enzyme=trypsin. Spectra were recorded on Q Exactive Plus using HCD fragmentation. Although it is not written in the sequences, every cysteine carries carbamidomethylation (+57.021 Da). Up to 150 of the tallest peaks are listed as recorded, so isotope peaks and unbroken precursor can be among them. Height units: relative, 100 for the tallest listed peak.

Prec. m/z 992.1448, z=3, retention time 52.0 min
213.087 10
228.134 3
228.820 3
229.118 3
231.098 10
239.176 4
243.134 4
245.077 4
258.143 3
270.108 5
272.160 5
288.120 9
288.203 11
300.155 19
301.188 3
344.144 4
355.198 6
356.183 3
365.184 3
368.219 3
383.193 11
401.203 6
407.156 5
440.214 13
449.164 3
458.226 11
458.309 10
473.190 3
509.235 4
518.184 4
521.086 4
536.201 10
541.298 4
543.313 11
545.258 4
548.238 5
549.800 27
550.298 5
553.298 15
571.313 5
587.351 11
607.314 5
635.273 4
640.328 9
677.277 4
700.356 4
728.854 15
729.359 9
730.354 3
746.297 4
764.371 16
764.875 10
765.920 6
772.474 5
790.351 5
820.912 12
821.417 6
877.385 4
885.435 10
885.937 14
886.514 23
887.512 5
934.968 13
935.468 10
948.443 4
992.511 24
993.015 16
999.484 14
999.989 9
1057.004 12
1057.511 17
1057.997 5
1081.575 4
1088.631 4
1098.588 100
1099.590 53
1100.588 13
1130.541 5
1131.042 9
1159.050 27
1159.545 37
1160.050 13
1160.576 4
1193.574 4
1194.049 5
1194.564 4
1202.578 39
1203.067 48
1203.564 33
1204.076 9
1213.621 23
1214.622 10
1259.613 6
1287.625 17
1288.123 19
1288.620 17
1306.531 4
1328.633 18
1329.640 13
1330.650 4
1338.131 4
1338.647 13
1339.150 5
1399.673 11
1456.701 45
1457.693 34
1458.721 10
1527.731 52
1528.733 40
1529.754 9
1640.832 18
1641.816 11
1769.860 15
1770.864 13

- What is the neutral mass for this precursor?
  2973.413 Da. Working: subtract the proton mass 1.00728 from the m/z, then multiply by 3.

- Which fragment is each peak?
  y2 288.203; y4 458.309; y5 587.351; y7 772.474; y8 886.514; y10 1098.588; y10++ 549.800; y11 1213.621; y11++ 607.314; y12 1328.633; y13 1399.673; y13++ 700.356; y14 1456.701; y14++ 728.854; y15 1527.731; y15++ 764.371; y16 1640.832; y16++ 820.912; y17 1769.860; y17++ 885.435; y18++ 934.968; y19++ 999.484; y20++ 1057.004; y21++ 1130.541; y22++ 1159.050; y23++ 1202.578; y25++ 1287.625; y26++ 1338.131; b3 300.155; b4 401.203; b5 458.226; b6 571.313; y10-NH3 1081.575; y23-H2O++ 1193.574; y23-NH3++ 1194.049; b4-H2O 383.193; b5-H2O 440.214; b6-H2O 553.298; b7-H2O 640.328; a3 272.160; a6 543.313; internal DP 213.087; internal EV 229.118; internal ET 231.098; internal LE 243.134; internal DE 245.077; internal KE 258.143; internal ETG-H2O 270.108; internal ETG 288.120; internal DEV 344.144; internal SGFD 407.156; internal GFDE 449.164; internal DEVE 473.190; y10++ isotope 550.298; y14++ isotope 729.359; y15++ isotope 764.875; y16++ isotope 821.417; y17++ isotope 885.937; y8 isotope 887.512; y18++ isotope 935.468; y19++ isotope 999.989; y20++ isotope 1057.511; y10 isotope 1099.590; y10 2nd isotope 1100.588; y21++ isotope 1131.042; y22++ isotope 1159.545; y22++ 2nd isotope 1160.050; y11 isotope 1214.622; y25++ isotope 1288.123; y25++ 2nd isotope 1288.620; y12 isotope 1329.640; y12 2nd isotope 1330.650; y14 isotope 1457.693; y15 isotope 1528.733; y17 isotope 1770.864

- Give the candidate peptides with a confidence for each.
  GLETGLSGFDEVEIAGADDPDNGKEAVIR
How sure: 99%

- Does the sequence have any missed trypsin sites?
  1, after K24.

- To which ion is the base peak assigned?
  The identity of the m/z 1098.588 peak is y10: the last 10 residues (PDNGKEAVIR), charge 1+.

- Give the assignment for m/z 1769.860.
  m/z 1769.860 corresponds to y17, i.e. the last 17 residues (EIAGADDPDNGKEAVIR), charge 1+.